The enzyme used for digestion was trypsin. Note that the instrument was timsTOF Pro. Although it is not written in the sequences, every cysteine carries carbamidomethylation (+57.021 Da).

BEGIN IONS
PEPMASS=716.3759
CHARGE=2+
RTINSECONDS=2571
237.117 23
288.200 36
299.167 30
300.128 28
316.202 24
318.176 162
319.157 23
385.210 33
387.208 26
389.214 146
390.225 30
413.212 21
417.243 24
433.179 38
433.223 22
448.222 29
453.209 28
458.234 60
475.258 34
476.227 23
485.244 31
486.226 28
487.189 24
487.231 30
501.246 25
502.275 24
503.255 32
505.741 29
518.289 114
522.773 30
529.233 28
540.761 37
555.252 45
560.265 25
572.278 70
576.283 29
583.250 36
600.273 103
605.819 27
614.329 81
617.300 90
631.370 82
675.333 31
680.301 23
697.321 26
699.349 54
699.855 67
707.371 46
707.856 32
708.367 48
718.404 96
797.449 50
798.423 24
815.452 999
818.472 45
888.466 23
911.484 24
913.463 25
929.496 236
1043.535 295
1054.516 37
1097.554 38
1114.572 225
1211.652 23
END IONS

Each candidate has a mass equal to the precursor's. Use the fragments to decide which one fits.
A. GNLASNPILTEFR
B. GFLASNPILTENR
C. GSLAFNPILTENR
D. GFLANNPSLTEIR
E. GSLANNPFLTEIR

Candidate D, GFLANNPSLTEIR.

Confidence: 99%
Peak assignments:
y_2+: 288.20
int(LAN): 299.17
int(ANN): 300.13
b_3+: 318.18
b_4+: 389.21
int(LANN): 413.21
y_3+: 417.24
a_5+: 475.26
b_5-H2O+: 485.24
b_5-NH3+: 486.23
b_5+: 503.26
y_4+: 518.29
b_6-NH3+: 600.27
y_11-NH3++: 605.82
y_11++: 614.33
b_6+: 617.30
y_5+: 631.37
b_7-NH3+: 697.32
precursor-H2O++: 707.37
precursor-NH3++: 707.86
y_6+: 718.40
y_7-H2O+: 797.45
y_7-NH3+: 798.42
y_7+: 815.45
y_8-H2O+: 911.48
y_8+: 929.50
y_9+: 1043.54
y_10-NH3+: 1097.55
y_10+: 1114.57